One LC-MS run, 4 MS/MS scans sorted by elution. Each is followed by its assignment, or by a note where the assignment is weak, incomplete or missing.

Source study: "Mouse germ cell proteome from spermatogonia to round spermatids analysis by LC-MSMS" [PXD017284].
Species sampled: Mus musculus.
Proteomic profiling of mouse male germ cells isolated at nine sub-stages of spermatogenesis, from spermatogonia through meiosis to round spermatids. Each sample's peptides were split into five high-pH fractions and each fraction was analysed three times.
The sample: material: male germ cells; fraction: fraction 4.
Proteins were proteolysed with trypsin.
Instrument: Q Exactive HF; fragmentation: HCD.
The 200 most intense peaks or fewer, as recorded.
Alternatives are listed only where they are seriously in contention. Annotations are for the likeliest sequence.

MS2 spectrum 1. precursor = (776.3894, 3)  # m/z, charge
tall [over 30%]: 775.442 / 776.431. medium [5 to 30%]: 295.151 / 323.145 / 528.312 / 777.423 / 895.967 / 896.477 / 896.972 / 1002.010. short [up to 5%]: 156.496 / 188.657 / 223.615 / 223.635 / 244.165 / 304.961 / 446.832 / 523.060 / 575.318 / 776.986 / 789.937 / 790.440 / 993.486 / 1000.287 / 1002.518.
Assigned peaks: 295.151 is a4, 895.967 is y16^2, 323.145 is b4, 896.972 is y16^2 iso2, 896.477 is y16^2 iso1, 1002.010 is y18^2, 790.440 is y14^2 iso1, 1002.518 is y18^2 iso1, 993.486 is y18-NH3^2, 789.937 is y14^2
Suggested sequence: AGGHPDPDKNRPNAAFLSAHPR via the M+2 peak (prob. 60%); or anything else (prob. 40%)

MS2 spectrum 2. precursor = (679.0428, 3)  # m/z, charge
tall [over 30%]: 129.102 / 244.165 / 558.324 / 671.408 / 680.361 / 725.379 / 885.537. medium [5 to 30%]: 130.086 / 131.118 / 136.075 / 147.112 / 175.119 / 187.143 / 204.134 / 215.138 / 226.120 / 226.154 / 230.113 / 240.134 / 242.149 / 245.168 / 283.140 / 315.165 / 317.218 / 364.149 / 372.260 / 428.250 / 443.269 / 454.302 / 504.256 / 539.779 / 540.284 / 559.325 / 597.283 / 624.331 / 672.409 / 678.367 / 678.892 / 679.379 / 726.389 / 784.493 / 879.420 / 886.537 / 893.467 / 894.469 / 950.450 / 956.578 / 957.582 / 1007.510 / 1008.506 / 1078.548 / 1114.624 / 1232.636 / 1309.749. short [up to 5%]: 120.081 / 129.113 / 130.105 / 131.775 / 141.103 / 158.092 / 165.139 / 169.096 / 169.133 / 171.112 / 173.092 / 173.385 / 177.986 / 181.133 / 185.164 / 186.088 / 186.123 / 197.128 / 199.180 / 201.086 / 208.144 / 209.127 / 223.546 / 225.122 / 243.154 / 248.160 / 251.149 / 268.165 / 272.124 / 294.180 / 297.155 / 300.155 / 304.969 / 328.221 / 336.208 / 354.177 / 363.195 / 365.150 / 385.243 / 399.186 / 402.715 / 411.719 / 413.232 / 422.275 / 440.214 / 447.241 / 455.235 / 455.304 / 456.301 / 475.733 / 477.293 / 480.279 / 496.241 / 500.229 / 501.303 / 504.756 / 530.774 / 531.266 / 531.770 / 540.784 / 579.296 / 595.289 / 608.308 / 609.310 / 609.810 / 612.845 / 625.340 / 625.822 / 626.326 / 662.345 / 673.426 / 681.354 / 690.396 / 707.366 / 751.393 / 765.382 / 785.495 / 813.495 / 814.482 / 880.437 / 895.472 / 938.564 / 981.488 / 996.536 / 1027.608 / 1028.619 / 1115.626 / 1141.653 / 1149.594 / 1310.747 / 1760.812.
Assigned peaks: 129.102 is y1-H2O, 244.165 is y2, 558.324 is y5, 671.408 is y6, 885.537 is y8, 725.379 is b7, 283.140 is int PAN, 893.467 is b9, 784.493 is y7, 226.154 is b2, 1007.510 is b10, 886.537 is y8 iso1, 539.779 is b11^2, 956.578 is y9, 372.260 is y3, 147.112 is y1, 504.256 is b10^2, 245.168 is y2 iso1, 187.143 is int TL-CO, 242.149 is y4-H2O^2, 672.409 is y6 iso1, 559.325 is y5 iso1, 215.138 is int TL, 315.165 is int GEK, 428.250 is int IGEK, 540.284 is b11^2 iso1, 597.283 is int PPVSDT, 624.331 is b6, 726.389 is b7 iso1, 130.086 is y1-NH3, 957.582 is y9 iso1, 1078.548 is b11, 894.469 is b9 iso1, 1309.749 is y13, 1008.506 is b10 iso1, 1232.636 is b13-H2O, 443.269 is y8^2, 1141.653 is y11, 1149.594 is b12, 707.366 is b7-H2O, 399.186 is int PVSD, 169.133 is int PV-CO, 297.155 is int GEK-H2O, 1027.608 is y10, 169.096 is int PA, 411.719 is b8^2, 785.495 is y7 iso1, 496.241 is int PPVSD, 208.144 is b2-H2O, 530.774 is b11-H2O^2, 504.756 is b10^2 iso1, 625.822 is b13^2, 354.177 is int PANA, 197.128 is int PV, 294.180 is int PPV, 186.088 is int AN, 531.266 is b11-NH3^2, 130.105 is y1-H2O iso1, 895.472 is b9 iso2, 363.195 is b7^2, 209.127 is b2-NH3, 300.155 is int IGE, 501.303 is y4, 422.275 is b4, 447.241 is b9^2, 158.092 is int AN-CO, 328.221 is int TLI, 1028.619 is y10 iso1, 938.564 is y9-H2O, 141.103 is int PA-CO, 336.208 is y6^2, 626.326 is b13^2 iso1, 531.770 is b11-NH3^2 iso1, 1310.747 is y13 iso1, 173.092 is int AT, 171.112 is int IG, 540.784 is b11^2 iso2, 402.715 is b8-H2O^2, 385.243 is int TLIG
Suggested sequence: KPPVSDTPANAATLIGEKPK via the M+1 peak (prob. 99%)
PTMs: none | Share of listed intensity explained: 72% | Order not fixed by the main ion series: K1-P2, P3-V4, S5-D6

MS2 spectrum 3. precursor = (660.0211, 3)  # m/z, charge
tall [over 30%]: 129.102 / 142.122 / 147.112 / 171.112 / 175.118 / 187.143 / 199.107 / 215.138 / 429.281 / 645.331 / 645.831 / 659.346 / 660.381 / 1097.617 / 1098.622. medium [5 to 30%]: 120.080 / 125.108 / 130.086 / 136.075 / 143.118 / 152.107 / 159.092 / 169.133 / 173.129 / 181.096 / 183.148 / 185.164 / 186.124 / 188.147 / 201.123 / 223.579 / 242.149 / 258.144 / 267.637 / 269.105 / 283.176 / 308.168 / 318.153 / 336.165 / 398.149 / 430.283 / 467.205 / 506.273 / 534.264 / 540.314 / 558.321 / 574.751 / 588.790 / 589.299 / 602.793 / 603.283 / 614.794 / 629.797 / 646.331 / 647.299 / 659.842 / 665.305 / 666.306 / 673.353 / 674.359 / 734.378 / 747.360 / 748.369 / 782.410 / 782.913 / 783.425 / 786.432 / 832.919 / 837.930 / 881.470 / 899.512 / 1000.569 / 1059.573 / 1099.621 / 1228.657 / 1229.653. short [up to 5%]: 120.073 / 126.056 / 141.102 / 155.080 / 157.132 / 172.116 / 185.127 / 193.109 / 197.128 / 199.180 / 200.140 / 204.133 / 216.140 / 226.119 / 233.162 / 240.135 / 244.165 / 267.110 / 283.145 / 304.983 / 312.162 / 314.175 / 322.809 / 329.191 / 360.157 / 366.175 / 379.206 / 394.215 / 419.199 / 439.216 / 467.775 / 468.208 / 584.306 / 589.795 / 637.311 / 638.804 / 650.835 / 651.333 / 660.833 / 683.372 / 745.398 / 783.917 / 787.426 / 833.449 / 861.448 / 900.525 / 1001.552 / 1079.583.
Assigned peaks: 129.102 is y1-H2O, 187.143 is a2, 429.281 is y4, 1097.617 is y10, 1098.622 is y10 iso1, 215.138 is b2, 147.112 is y1, 283.176 is int PGK, 130.086 is y1-NH3, 673.353 is y6, 558.321 is y5, 782.410 is y14^2, 467.205 is int PTHM, 1228.657 is y11, 665.305 is int PTPTHM, 336.165 is int PTH, 786.432 is y7, 540.314 is y5-H2O, 534.264 is int PTPTH, 782.913 is y14^2 iso1, 899.512 is y8, 1099.621 is y10 iso2, 430.283 is y4 iso1, 1229.653 is y11 iso1, 674.359 is y6 iso1, 1000.569 is y9, 188.147 is a2 iso1, 318.153 is int PTH-H2O, 666.306 is int PTPTHM iso1, 881.470 is y16^2, 468.208 is int PTHM iso1, 197.128 is b2-H2O, 216.140 is b2 iso1
Suggested sequence: LTPTPTHMPTILDEPGKK via the M+2 peak (prob. 99%)
PTMs: none | Share of listed intensity explained: 42% | Order not fixed by the main ion series: L1-T2, P3-T4, P5-H7, P15-K17

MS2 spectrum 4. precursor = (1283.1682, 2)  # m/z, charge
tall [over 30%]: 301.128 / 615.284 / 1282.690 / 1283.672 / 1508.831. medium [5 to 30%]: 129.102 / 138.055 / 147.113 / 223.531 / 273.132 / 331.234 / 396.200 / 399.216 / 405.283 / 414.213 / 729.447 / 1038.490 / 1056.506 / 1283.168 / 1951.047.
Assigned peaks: 301.128 is b2, 1508.831 is y14, 615.284 is b5, 273.132 is a2, 414.213 is b3, 396.200 is b3-H2O, 1038.490 is b9-H2O, 129.102 is y1-H2O, 1056.506 is b9, 147.113 is y1, 729.447 is y7, 331.234 is y3
Suggested sequence: HYISNPSKEPVYLSGYGVELAIK via the M+1 peak (prob. 90%)
PTMs: none | Share of listed intensity explained: 52% | Order not fixed by the main ion series: H1-Y2, S4-N5, P6-E9, P10-Y16, G17-L20, A21-I22